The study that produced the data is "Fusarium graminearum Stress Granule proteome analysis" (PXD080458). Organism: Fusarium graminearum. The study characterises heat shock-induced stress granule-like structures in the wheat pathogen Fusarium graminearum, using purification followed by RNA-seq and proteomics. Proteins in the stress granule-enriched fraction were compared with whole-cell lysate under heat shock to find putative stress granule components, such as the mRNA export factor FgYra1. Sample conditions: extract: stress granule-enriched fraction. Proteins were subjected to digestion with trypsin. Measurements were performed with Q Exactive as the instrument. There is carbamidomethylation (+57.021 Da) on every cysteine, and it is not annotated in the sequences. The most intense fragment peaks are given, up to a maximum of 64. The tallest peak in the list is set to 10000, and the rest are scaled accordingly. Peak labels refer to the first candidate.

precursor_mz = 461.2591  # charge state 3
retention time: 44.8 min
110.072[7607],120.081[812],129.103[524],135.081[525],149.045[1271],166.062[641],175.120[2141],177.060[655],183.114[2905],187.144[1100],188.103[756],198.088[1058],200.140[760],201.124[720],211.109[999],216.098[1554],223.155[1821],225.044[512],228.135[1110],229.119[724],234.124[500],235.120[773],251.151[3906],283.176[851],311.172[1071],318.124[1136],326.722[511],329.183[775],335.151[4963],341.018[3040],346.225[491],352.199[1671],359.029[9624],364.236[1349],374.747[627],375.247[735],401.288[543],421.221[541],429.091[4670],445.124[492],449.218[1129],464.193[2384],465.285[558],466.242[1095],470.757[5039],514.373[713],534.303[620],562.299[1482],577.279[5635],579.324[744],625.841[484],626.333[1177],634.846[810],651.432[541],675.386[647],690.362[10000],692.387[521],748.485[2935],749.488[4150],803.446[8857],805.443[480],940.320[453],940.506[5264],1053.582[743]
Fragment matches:
175.120 y1
335.151 y2
464.193 y3
577.279 y4
690.362 y5
803.446 y6
940.506 y7
470.757 y7^2
1053.582 y8
634.846 y10^2
228.135 b2
329.183 b3
579.324 b5
318.124 y2-NH3
625.841 y10-H2O^2
626.333 y10-NH3^2
211.109 b2-NH3
311.172 b3-H2O
562.299 b5-NH3
675.386 b6-NH3
200.140 a2
188.103 internal-NT-CO
198.088 internal-NT-H2O
216.098 internal-NT
223.155 internal-IH-CO
251.151 internal-IH
352.199 internal-TIH
364.236 internal-IHL
465.285 internal-TIHL
466.242 internal-NTIH
110.072 H immonium
Hits:
* LNTIHLILECR	99%
Calculated monoisotopic mass: 1380.7548 Da; Error: +0.5 ppm; Backbone bonds with an ion: 10 of 10; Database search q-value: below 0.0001; Species: Gibberella zeae; Observed mass: 1380.755 Da; Residues the ladder does not order: none